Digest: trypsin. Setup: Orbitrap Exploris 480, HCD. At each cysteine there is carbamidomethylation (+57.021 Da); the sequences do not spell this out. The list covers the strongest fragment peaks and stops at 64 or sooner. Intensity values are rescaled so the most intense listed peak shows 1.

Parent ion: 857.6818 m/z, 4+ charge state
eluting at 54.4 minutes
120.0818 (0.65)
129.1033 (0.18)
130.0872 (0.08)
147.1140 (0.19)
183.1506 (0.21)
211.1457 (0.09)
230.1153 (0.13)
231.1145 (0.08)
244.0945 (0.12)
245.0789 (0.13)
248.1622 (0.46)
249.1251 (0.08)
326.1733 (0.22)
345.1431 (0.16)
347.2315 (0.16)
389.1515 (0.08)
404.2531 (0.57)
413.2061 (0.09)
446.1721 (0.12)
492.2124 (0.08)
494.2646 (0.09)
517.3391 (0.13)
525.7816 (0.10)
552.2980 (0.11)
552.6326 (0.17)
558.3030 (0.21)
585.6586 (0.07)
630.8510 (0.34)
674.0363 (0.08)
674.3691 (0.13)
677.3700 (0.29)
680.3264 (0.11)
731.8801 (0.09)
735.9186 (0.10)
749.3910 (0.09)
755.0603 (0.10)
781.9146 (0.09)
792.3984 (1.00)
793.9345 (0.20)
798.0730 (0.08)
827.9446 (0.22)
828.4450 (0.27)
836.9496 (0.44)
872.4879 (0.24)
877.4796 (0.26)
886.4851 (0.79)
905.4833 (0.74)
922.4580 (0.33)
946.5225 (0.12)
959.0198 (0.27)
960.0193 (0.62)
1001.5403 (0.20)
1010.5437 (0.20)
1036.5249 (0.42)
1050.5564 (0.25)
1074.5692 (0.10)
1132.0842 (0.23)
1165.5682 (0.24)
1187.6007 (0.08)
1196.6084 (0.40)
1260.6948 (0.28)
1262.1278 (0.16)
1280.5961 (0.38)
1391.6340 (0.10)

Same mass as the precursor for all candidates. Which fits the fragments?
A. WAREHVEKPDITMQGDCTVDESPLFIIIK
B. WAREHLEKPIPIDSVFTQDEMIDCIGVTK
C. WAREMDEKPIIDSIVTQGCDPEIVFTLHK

Answer: B
The matched b and y ions number 5 for A, 30 for B and 1 for C.

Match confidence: 99%
Annotation: 120.08 (Imm-F), 129.10 (y1-H2O), 130.09 (y1-NH3), 147.11 (y1), 183.15 (PI-CO internal), 211.15 (PI internal), 230.12 (TQ internal), 231.11 (FT-H2O internal), 244.09 (QD internal), 245.08 (DE internal), 248.16 (y2), 249.13 (FT internal), 326.17 (PID internal), 345.14 (TQD internal), 347.23 (y3), 389.15 (IDC internal), 404.25 (y4), 413.21 (PIDS internal), 446.17 (DCIG internal), 492.21 (FTQD internal), 517.34 (y5), 525.78 (b8^2), 558.30 (b14^3), 630.85 (b10^2), 674.04 (b17^3), 674.37 (b17^3 isotope), 677.37 (y6), 680.33 (b5), 735.92 (b12^2), 755.06 (b19^3), 792.40 (y7), 798.07 (b20^3), 827.94 (b14-H2O^2), 828.45 (b14-NH3^2), 836.95 (b14^2), 877.48 (b15-H2O^2), 886.49 (b15^2), 905.48 (y8), 922.46 (b7), 960.02 (b16^2), 1001.54 (b17-H2O^2), 1010.54 (b17^2), 1036.52 (y9), 1050.56 (b8), 1074.57 (b18^2), 1132.08 (b19^2), 1165.57 (y10), 1187.60 (b20-H2O^2), 1196.61 (b20^2), 1260.69 (b10), 1262.13 (b21^2), 1280.60 (y11), 1391.63 (y12-NH3)